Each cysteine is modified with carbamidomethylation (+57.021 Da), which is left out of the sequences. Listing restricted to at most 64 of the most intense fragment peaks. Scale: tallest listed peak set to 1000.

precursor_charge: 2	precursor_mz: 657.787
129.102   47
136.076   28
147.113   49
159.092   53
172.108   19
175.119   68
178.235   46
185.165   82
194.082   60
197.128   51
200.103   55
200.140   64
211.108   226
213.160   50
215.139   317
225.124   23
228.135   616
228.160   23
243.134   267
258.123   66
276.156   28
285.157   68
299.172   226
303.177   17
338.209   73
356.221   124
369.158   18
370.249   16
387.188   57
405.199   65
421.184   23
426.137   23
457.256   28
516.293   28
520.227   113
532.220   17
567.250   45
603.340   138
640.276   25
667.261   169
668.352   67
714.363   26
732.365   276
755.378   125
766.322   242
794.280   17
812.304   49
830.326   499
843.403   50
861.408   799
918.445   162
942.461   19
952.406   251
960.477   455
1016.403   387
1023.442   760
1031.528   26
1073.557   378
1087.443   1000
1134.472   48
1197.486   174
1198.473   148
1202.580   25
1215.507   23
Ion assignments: y1 = 147.113 | y2 = 276.156 | y3 = 405.199 | y4 = 520.227 | y5 = 667.261 | y6 = 830.326 | y7 = 1016.403 | y8 = 1087.443 | y9 = 1215.507 | b2 = 228.135 | b3 = 299.172 | y1-18 = 129.102 | y3-18 = 387.188 | y6-64 = 766.322 | y7-64 = 952.406 | y8-64 = 1023.442 | y9-18 = 1197.486 | y9-17 = 1198.473 | b2-17 = 211.108 | a2 = 200.140 | int(QA-28) = 172.108 | int(QA) = 200.103 | int(AW) = 258.123 | int(AWY) = 421.184 | immonium Y = 136.076 | immonium W = 159.092
Hits: {"VQAWYM[+15.9949]DEEK": "confident, 99%"}
Modified residues: oxidation on M6 | Calculated mass: 1313.5598 Da | Bonds covered: 9 of 9 | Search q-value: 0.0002 | Order taken from the database: none

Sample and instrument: The study covers Spodoptera frugiperda and Trichoplusia ni. Protease: trypsin. Multiply charged fragments may be listed at their singly charged m/z, since the data were charge-deconvoluted.